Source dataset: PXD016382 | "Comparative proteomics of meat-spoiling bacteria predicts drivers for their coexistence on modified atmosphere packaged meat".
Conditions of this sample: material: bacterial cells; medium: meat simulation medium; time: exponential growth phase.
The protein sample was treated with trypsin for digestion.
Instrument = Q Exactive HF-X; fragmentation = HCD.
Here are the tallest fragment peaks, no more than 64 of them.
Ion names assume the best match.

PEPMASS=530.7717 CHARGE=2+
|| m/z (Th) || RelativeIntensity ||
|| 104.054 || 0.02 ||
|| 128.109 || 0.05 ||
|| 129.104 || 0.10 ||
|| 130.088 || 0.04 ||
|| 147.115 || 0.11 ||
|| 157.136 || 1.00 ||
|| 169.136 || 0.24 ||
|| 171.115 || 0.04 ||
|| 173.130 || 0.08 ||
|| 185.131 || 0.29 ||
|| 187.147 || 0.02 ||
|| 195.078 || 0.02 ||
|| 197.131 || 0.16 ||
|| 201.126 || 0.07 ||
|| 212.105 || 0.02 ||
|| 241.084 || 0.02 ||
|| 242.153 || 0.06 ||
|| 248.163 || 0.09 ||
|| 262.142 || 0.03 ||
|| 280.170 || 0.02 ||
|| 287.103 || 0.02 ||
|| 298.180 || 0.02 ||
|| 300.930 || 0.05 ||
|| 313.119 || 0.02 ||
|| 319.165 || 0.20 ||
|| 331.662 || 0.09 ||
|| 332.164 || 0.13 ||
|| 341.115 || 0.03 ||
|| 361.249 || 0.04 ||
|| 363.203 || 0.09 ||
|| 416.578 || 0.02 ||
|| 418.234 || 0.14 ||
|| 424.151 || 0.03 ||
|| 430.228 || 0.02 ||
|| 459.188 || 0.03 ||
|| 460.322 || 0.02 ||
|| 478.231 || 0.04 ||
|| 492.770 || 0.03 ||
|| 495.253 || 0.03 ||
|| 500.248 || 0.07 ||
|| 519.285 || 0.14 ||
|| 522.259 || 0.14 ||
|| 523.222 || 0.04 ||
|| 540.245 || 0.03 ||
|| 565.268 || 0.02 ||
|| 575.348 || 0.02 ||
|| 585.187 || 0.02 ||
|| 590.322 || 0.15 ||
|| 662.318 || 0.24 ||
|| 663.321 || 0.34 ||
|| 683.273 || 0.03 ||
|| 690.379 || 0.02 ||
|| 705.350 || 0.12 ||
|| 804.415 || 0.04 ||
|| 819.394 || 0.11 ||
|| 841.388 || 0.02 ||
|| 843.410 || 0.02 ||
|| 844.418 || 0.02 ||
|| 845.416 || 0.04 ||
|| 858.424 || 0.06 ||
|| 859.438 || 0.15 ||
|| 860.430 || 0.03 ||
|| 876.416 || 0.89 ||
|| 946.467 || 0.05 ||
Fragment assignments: 147.115: y1 +K | 262.142: y2 +D | 319.165: y3 +G | 418.234: y4 +V | 519.285: y5 +T | 590.322: y6 +A | 705.350: y7 +D | 819.394: y8 +N | 876.416: y9 +G | 495.253: y10^2 +L | 185.131: b2 +AL | 242.153: b3 +G | 129.104: y1-H2O | 130.088: y1-NH3 | 157.136: a2 | 522.259: parent-NH3^2 | 171.115: internal LG | 173.130: internal TV-CO | 201.126: internal TV | 287.103: internal GND
Candidates, best first:
* ALGNDATVGDK: 99%
Modifications: none | Chemical formula: C43H73N13O18 | Calculated mass: 1059.5197 Da | Error: +8.7 ppm | Intensity explained: 59% | Bond coverage: 10 of 10 | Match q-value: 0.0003 | Protein: DNA polymerase III PolC-type (polC, A0A9Q3SYX5) | Organism: Leuconostoc gasicomitatum | Neutral mass: 1059.529 Da | Residues the ladder does not order: none